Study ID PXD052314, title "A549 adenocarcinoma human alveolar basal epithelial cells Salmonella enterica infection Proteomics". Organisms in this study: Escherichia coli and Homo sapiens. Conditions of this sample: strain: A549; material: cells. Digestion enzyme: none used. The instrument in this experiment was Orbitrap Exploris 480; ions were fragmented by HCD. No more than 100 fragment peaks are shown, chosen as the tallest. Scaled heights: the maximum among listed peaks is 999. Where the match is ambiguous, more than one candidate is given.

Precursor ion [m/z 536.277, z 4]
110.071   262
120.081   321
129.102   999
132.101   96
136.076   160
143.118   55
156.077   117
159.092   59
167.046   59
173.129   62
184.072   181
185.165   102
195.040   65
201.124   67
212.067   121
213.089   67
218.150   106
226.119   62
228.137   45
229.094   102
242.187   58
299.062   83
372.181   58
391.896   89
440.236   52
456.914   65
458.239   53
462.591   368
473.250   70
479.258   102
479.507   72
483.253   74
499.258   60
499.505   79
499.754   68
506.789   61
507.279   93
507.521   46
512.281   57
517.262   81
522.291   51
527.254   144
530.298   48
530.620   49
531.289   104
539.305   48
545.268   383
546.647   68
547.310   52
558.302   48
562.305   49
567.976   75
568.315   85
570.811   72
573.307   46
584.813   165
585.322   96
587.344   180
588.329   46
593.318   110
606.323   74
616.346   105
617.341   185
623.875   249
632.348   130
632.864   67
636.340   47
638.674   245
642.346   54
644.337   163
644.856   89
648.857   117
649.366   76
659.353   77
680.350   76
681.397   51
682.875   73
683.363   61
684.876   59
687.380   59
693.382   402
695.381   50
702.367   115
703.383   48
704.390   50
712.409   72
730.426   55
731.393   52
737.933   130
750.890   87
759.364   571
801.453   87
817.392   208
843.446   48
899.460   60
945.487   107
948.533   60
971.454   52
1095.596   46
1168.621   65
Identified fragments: 110.071 is imm(H); 638.674 is y(15)+++; 817.392 is y(6)+; 136.076 is imm(Y); 212.067 is b(2)-NH3+; 156.077 is y(1)+; 702.367 is y(5)+; 945.487 is y(7)+; 229.094 is b(2)+; 479.258 is y(15)++++; 568.315 is y(13)+++ isotope; 567.976 is y(13)+++; 606.323 is y(14)+++; 479.507 is y(15)++++ isotope; 473.250 is y(7)++; 971.454 is b(8)+; 440.236 is y(3)+; 539.305 is y(4)+
First choice: NNPDM(ox)RVQILKDYVRQH
Estimated confidence: firm, 99%
Also possible: none found
Chemical formula: C91H148N30O28S
Theoretical neutral mass: 2141.0800 Da
Protein match: ATP-citrate synthase (ACLY, P53396)
Neutral mass: 2141.079 Da
Stretches of unproven order: M5-Q8, R15-Q16